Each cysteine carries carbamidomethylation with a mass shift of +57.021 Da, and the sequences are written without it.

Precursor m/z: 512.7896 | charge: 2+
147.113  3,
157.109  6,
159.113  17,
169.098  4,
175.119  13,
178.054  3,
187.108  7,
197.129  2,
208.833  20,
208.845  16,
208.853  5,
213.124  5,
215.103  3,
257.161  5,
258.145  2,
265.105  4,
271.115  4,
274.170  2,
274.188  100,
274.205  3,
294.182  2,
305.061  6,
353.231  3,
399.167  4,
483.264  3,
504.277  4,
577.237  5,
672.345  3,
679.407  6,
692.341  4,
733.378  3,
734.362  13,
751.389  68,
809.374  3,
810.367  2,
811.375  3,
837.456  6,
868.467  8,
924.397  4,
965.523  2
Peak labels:
m/z 175.119: y1
m/z 274.188: y2
m/z 672.345: y5
m/z 868.467: y7
m/z 353.231: b3
m/z 751.389: b6
m/z 157.109: y1-H2O
m/z 257.161: y2-NH3
m/z 733.378: b6-H2O
m/z 734.362: b6-NH3
m/z 504.277: p-NH3++
m/z 187.108: int DV-CO
m/z 197.129: int PV
m/z 215.103: int DV
m/z 294.182: int PVP
m/z 399.167: int PWD
Best match: RPVPWDVR - 0.98
Molecular formula: C47H73N15O11
Calculated mass: 1023.5614 Da
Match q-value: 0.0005
Organism: Mus musculus
Order not shown by the fragments: P2-V3, P4-D6

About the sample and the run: The sample was prepared from Mus musculus. Experimental condition: material: cerebrospinal fluid. Peptides were produced with trypsin as the protease. Instrument and fragmentation method: Q Exactive HF, HCD.